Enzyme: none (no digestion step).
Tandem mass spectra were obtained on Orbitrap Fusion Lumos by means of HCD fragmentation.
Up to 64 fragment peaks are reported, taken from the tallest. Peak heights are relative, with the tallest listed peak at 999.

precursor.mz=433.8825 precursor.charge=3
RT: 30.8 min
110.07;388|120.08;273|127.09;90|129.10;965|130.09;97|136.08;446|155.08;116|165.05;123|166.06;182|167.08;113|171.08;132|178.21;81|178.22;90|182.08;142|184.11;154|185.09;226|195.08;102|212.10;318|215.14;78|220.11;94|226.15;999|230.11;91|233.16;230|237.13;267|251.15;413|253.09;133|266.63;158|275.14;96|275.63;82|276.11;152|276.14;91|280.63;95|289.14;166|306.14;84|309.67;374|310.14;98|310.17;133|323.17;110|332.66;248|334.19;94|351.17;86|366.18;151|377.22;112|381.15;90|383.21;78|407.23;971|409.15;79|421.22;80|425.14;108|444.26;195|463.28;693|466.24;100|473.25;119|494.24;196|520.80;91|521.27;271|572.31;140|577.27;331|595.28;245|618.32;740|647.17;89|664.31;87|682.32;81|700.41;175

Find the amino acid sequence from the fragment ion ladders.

The 3+ precursor at m/z 433.8825 corresponds to a neutral mass of 1298.626 Da.

y series | from C-terminus | start H2O + H+ (19.018):
y1 182.08: +163.06 = Y
y2 310.17: +128.09 = K
y3 407.23: +97.06 = P
y4 521.27: +114.04 = N
y5 618.32: +97.05 = P
What is left from the last y ion to MH+: 681.31 = a gap (residues unknown)

b ions in order from the N-terminus, measured from a proton (1.007):
b2 251.15: +250.14 = perhaps H + L/I (order unknown)
b3 366.18: +115.03 = D
b4 494.24: +128.06 = Q
b5 595.28: +101.04 = T
b6 682.32: +87.04 = S

Combined: [250.14]DQTSPNPKY. These steps give only the mass of each gap.

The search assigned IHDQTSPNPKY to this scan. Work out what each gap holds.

250.14 = IH (calculated 250.143)
The whole peptide comes to 1298.626 Da, against 1298.626 measured.

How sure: 99%
Fragment matches: y1 at 182.08, y2 at 310.17, y3 at 407.23, y4 at 521.27, y5 at 618.32, y5^2+ at 309.67, b2 at 251.15, b3 at 366.18, b4 at 494.24, b5 at 595.28, b6 at 682.32, b5-H2O at 577.27, b5-H2O^2+ at 289.14, b6-H2O at 664.31, b6-H2O^2+ at 332.66, a4 at 466.24, internal HDQ at 381.15, imm H at 110.07, imm Y at 136.08